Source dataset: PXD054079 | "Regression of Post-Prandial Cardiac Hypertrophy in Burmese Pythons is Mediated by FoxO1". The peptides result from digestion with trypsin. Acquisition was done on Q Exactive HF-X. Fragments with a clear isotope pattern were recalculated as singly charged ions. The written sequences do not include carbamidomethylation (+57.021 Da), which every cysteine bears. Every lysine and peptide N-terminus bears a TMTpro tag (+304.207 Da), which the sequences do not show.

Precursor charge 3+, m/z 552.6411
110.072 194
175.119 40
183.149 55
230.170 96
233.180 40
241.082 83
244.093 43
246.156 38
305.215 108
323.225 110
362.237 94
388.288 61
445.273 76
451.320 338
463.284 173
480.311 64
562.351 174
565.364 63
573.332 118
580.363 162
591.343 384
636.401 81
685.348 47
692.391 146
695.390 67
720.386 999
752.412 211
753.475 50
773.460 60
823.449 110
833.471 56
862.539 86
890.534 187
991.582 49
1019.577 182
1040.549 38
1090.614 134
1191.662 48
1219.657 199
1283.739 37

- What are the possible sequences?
  1) GTQEIAGDEK, probability 99%

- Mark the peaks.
    451.32 y1
  580.36 y2
  695.39 y3
  752.41 y4
  823.45 y5
  362.24 b1
  463.28 b2
  591.34 b3
  720.39 b4
  833.47 b5
  562.35 y2-H2O
  445.27 b2-H2O
  573.33 b3-H2O
  692.39 a4
  244.09 internal AGD
  305.22 whole tag

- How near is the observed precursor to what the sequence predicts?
  Calculated m/z: 552.6414; error: -0.5 ppm.